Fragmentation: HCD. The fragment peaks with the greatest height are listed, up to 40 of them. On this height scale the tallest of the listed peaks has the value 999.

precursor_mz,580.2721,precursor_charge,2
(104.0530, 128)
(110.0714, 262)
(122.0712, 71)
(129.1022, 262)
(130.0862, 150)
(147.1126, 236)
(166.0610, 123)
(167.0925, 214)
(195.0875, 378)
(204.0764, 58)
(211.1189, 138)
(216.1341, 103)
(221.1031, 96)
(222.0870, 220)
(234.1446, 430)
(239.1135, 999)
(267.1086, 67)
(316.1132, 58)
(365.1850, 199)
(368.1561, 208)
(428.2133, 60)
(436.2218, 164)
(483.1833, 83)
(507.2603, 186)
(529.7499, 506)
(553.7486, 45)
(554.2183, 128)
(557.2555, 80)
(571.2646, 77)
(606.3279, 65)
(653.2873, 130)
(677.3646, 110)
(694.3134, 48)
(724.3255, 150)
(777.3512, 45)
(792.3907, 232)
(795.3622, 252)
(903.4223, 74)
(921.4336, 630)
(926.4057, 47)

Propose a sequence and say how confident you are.
THEDAVAAMSK
Confidence in the match: 0.99

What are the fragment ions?
mz,ion
239.1135,b2
921.4336,y9
529.7499,y10++
234.1446,y2
129.1022,y1-H2O
110.0714,immonium H
795.3622,b8
147.1126,y1
792.3907,y8
368.1561,b3
365.1850,y3
507.2603,y5
436.2218,y4
130.0862,y1-NH3
724.3255,b7
211.1189,a2
653.2873,b6
104.0530,immonium M
554.2183,b5
677.3646,y7
216.1341,y2-H2O
221.1031,b2-H2O
483.1833,b4
571.2646,precursor-H2O++
903.4223,y9-H2O
267.1086,int HE
606.3279,y6
316.1132,int EDA
926.4057,b9
777.3512,b8-H2O

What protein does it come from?
Heterogeneous nuclear ribonucleoprotein H (HNRNPH1, P31943), residues 337 to 347 (shared; other genes: 1).

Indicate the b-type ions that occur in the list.
b2, b3, b4, b5, b6, b7, b8 and b9.